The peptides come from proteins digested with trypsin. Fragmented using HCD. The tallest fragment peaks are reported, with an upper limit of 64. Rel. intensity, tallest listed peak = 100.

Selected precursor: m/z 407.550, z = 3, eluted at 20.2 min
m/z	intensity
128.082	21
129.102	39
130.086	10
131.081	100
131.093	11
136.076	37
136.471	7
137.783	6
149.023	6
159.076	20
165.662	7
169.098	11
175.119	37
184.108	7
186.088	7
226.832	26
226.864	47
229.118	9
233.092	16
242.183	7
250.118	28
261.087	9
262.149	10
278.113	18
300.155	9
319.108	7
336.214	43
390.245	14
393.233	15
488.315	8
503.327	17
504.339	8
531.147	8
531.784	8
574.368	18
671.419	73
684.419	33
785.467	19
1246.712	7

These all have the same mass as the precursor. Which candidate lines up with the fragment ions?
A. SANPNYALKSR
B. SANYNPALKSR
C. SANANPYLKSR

The peptide is SANYNPALKSR (B).

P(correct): 99%
Interpreted peaks: a2 at 131.081, y6 at 671.419, y6 2+ at 336.214, immonium Y at 136.076, y1 at 175.119, int NY-CO at 250.118, b2 at 159.076, y7 at 785.467, y5 at 574.368, int NY at 278.113, y4 at 503.327, y7 2+ at 393.233, y3 at 390.245, int PA at 169.098, y2 at 262.149, y9 2+ at 531.784, int AN at 186.088, int LK at 242.183